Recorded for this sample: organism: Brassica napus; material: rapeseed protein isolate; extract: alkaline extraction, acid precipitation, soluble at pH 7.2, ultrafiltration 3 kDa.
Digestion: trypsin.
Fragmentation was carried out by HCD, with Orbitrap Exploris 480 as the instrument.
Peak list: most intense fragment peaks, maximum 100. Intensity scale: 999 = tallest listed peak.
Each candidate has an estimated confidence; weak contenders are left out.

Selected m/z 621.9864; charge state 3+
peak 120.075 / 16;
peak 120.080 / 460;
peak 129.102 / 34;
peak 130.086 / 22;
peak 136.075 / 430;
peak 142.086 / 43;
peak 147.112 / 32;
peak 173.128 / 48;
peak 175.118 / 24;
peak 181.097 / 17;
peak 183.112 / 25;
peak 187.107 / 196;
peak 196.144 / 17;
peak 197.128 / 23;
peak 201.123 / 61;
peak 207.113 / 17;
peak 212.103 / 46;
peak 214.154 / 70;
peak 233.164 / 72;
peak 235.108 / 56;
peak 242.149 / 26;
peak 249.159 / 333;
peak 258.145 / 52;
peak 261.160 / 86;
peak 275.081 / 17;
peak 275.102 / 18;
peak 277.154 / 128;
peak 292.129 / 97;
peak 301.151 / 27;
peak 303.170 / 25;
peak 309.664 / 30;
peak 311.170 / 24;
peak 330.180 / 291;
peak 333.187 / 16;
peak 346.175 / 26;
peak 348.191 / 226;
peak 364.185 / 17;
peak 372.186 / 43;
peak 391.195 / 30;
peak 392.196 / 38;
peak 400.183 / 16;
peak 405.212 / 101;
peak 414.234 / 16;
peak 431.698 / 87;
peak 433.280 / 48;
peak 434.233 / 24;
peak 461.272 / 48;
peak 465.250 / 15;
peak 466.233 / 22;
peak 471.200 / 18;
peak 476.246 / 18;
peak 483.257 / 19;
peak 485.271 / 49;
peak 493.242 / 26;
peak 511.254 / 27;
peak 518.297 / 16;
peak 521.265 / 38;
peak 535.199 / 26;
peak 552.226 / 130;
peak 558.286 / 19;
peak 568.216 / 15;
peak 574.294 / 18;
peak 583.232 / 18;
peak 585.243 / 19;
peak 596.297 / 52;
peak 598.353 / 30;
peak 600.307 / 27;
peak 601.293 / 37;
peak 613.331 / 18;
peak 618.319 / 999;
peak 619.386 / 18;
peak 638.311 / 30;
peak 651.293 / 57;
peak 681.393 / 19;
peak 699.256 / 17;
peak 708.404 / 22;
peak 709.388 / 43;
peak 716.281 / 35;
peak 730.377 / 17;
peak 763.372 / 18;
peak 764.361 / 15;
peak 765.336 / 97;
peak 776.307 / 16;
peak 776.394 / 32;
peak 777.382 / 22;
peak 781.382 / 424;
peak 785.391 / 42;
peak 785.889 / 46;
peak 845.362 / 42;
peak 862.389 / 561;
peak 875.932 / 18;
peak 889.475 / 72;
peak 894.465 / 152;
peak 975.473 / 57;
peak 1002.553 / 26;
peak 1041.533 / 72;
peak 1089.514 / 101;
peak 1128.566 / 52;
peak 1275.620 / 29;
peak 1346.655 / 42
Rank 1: IYQIAK[Carboxymethyl]NLPNVC[Carbamidomethyl]NMK
Assignment confidence: 75%
Alternative assignments: none
Annotated peaks:
147.112  y1
392.196  y3
552.226  y4
651.293  y5
765.336  y6
862.389  y7
431.698  y7++
975.473  y8
1089.514  y9
1275.620  y10
638.311  y10++
1346.655  y11
730.377  y12++
875.932  y14++
277.154  b2
405.212  b3
518.297  b4
889.475  b7
1002.553  b8
129.102  y1-H2O
130.086  y1-NH3
535.199  y4-NH3
845.362  y7-NH3
785.889  y13-NH3++
785.391  b13-NH3++
249.159  a2
311.170  internal-PNV
372.186  internal-AK[Carboxymethyl]N
414.234  internal-K[Carboxymethyl]NL
471.200  internal-PNVC[Carbamidomethyl]
476.246  internal-YQIA
485.271  internal-IAK[Carboxymethyl]N
585.243  internal-PNVC[Carbamidomethyl]N
716.281  internal-PNVC[Carbamidomethyl]NM
136.075  imm Y